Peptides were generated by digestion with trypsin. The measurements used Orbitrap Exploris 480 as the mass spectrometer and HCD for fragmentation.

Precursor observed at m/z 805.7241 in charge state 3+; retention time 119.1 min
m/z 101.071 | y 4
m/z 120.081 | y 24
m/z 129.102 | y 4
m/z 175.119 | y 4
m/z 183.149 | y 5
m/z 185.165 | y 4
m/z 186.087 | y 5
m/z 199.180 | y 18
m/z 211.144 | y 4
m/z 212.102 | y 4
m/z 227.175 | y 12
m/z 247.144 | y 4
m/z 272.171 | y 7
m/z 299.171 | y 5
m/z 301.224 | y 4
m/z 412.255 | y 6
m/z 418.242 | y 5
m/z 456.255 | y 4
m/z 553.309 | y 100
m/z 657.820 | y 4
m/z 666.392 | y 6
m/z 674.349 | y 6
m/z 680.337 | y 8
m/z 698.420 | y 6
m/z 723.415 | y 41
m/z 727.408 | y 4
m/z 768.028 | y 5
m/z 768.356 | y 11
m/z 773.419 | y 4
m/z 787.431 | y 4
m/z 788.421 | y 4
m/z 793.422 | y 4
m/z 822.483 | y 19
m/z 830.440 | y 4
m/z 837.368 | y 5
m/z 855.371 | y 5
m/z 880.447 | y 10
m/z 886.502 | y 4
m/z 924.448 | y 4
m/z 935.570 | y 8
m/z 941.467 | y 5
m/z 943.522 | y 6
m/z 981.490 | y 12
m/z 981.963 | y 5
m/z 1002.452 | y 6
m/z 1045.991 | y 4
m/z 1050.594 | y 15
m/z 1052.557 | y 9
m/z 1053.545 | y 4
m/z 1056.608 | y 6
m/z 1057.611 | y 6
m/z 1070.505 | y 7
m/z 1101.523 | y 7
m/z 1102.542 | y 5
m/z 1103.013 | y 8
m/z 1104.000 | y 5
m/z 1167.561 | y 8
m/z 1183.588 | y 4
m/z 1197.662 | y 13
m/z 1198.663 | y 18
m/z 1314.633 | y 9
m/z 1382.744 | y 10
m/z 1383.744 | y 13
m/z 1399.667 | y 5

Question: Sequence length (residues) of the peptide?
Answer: A total of 21 residues.

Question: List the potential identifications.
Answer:
1. LPNEDAQSFVFDATSLFDRDK (99%)

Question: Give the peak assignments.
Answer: 101.071 imm. Q; 120.081 imm. F; 129.102 y_1-H2O; 183.149 a_2; 211.144 b_2; 418.242 y_3; 657.820 y_11++; 680.337 y_5; 768.028 y_20+++; 768.356 b_7; 793.422 y_6; 837.368 b_8-H2O; 855.371 b_8; 880.447 y_7; 981.490 y_8; 1002.452 b_9; 1045.991 y_18++; 1101.523 b_10; 1103.013 y_19++; 1167.561 y_10; 1314.633 y_11
Looks chimeric with: LLGQFDLVGLPPSPR, charge 2, m/z 804.96; its peaks: 175.119 y_1; 227.175 b_2; 272.171 y_2; 412.255 b_4; 456.255 y_4; 553.309 y_5; 666.392 y_6; 674.349 b_6; 723.415 y_7; 787.431 b_7; 822.483 y_8; 886.502 b_8; 935.570 y_9; 943.522 b_9; 1050.594 y_10; 1056.608 b_10; 1197.662 y_11; 1382.744 y_13